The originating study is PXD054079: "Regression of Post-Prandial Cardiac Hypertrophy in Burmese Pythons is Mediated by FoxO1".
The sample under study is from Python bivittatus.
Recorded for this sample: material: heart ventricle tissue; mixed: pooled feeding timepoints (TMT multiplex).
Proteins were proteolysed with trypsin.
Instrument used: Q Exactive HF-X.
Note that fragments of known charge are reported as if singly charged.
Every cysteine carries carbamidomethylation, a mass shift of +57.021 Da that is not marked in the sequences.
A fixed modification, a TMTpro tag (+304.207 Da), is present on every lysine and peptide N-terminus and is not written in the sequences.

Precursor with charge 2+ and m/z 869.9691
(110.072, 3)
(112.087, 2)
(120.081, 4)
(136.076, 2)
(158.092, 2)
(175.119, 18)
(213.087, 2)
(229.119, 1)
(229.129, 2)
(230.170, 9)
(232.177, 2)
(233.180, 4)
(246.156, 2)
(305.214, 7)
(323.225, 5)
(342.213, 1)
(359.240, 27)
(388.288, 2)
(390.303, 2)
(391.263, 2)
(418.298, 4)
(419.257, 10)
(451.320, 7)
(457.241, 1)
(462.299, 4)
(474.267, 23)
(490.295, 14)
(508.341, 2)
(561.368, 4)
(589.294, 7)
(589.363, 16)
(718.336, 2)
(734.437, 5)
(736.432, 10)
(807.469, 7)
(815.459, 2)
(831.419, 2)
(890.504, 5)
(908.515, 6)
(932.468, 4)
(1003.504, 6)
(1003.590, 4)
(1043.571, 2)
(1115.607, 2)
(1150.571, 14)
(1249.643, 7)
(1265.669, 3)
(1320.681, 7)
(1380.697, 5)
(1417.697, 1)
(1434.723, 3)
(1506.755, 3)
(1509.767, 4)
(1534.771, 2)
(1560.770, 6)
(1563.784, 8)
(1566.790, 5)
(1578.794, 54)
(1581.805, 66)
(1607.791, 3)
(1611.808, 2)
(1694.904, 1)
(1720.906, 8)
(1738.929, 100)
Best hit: NAVFATLEDDLAR
Estimated probability: 99%
Modified residues: only the fixed ones
Error: +0.8 ppm
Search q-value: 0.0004
Precursor neutral mass: 1737.924 Da
Interpreted peaks:
175.119	y1
246.156	y2
359.240	y3
474.267	y4
589.294	y5
718.336	y6
831.419	y7
932.468	y8
1003.504	y9
1150.571	y10
1249.643	y11
1320.681	y12
419.257	b1
490.295	b2
589.363	b3
736.432	b4
807.469	b5
908.515	b6
1265.669	b9
1380.697	b10
158.092	y1-NH3
229.129	y2-NH3
342.213	y3-NH3
457.241	y4-NH3
890.504	b6-H2O
1003.590	b7-H2O
391.263	a1
462.299	a2
561.368	a3
1738.929	parent
112.087	Imm-R-NH3
120.081	Imm-F
305.214	intact tag